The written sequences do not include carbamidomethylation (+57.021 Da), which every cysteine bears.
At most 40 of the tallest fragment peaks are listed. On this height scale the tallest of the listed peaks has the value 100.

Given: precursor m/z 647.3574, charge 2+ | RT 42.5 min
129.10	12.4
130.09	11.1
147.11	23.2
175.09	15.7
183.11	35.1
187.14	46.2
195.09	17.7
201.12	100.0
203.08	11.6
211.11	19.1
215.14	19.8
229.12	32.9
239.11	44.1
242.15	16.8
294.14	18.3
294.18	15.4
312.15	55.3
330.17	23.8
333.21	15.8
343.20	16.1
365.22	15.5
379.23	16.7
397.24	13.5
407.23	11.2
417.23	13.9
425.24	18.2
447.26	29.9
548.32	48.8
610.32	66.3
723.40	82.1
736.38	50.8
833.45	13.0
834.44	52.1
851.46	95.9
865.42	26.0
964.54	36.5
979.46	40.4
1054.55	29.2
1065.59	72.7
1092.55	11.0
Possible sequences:
1) EVTLQLYNSVK [99%]
Modified residues: none
Monoisotopic mass: 1292.6976 Da
Matched intensity: 67%
Source protein: Interleukin-12 receptor subunit beta-1 (IL12RB1, P42701)
Residues: 128-138
Organism: Homo sapiens
Residues whose order the peaks leave open: E1-V2, S9-V10
Ions assigned: 129.10 is y_1-18, 130.09 is y_1-17, 147.11 is y_1, 187.14 is internal-TL-28, 201.12 is a_2, 211.11 is b_2-18, 215.14 is internal-TL, 229.12 is b_2, 242.15 is internal-LQ, 312.15 is b_3-18, 330.17 is b_3, 333.21 is y_3, 343.20 is internal-TLQ, 417.23 is y_7-18^2, 425.24 is b_4-18, 447.26 is y_4, 610.32 is y_5, 723.40 is y_6, 833.45 is y_7-18, 834.44 is y_7-17, 851.46 is y_7, 964.54 is y_8, 1065.59 is y_9

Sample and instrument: The biological source of the sample is Homo sapiens. Spectra were acquired by HCD fragmentation.